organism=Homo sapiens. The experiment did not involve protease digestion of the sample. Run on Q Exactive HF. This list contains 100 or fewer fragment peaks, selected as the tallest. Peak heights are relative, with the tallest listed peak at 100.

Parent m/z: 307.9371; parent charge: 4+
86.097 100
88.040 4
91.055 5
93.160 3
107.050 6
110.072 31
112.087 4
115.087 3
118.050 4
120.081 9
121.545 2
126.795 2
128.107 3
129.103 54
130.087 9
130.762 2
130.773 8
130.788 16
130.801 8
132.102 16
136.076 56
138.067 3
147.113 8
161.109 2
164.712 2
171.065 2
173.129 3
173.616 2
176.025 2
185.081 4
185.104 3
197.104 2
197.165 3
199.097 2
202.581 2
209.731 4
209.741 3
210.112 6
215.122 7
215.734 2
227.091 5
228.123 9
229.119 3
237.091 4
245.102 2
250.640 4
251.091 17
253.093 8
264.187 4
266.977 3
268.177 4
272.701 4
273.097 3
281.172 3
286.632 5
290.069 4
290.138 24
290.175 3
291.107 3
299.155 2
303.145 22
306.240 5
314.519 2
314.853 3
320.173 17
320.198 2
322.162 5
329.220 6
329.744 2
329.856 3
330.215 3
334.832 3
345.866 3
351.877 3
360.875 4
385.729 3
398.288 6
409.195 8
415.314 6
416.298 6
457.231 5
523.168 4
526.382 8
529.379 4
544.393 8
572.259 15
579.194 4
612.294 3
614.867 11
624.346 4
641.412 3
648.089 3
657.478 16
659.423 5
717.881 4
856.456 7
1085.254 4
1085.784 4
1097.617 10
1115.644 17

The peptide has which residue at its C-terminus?
Leucine or isoleucine, L/I.

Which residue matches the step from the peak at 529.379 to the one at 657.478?
Taking the difference yields 128.099, in agreement with lysine (K), residue mass 128.095.

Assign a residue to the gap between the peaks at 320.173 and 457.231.
With a residue mass of 137.059, histidine (H) matches the gap of 137.058.

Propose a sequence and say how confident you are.
YRHDKRIKL - 99%

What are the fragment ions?
ion	m/z
imm. L/I	86.10
imm. D	88.04
imm. H	110.07
imm. R-NH3	112.09
y1	132.10
imm. Y	136.08
b3(2+)	229.12
b4(2+)	286.63
b2-NH3	303.15
b2	320.17
internal-KRI	398.29
internal-RHD	409.20
b3	457.23
internal-KRIK	526.38
y4	529.38
b4	572.26
precursor(2+)	614.87
y5	657.48
b6	856.46

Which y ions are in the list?
y1, y4 and y5.

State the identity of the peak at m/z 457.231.
m/z 457.231 is b3: the first 3 residues (YRH), charge 1+.